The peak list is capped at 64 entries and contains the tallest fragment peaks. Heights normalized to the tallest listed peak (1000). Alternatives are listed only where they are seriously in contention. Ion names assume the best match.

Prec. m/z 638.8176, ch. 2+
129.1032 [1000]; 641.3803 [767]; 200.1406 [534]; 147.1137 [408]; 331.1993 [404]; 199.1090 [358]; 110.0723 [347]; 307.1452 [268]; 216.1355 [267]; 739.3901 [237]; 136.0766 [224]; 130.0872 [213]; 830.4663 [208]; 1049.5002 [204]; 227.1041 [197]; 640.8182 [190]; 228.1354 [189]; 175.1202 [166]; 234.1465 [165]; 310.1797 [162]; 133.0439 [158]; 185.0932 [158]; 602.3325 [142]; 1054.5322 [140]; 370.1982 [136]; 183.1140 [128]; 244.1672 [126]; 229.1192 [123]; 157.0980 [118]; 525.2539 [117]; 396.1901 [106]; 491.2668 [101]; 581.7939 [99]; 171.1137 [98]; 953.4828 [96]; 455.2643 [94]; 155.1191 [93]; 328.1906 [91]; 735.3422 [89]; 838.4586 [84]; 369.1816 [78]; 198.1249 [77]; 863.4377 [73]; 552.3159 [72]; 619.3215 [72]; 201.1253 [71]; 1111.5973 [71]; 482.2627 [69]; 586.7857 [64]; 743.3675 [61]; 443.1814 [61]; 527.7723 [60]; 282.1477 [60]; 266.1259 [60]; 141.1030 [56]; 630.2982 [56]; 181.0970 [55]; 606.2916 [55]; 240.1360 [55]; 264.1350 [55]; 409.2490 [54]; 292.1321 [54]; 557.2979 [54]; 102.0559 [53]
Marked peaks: E immonium at 102.0559 | y1-H2O+ at 129.1032 | y1-NH3+ at 130.0872 | C(cam) immonium at 133.0439 | y1+ at 147.1137 | a2+ at 200.1406 | b2+ at 228.1354 | y2+ at 307.1452 | b4-H2O+ at 396.1901 | y4+ at 491.2668 | y9++ at 525.2539 | y10++ at 581.7939 | y5+ at 606.2916 | prec-NH3++ at 630.2982 | y6+ at 735.3422 | y7+ at 863.4377 | y9+ at 1049.5002
Peptide matches:
* NLGEKEDALC(cam)K, 0.99
Mods: carbamidomethylation on C10
Formula: C52H89N15O20S
Theoretical neutral mass: 1275.6129 Da
Mass error: +6.1 ppm
Precursor neutral mass: 1275.621 Da

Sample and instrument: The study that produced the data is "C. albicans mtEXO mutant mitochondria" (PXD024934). Sample organism: Candida albicans. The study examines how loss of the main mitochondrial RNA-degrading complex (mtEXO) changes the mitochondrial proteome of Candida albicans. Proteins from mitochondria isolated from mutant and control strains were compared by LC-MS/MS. The peptides come from proteins digested with trypsin. Which instrument and fragmentation? LTQ Orbitrap Elite and HCD.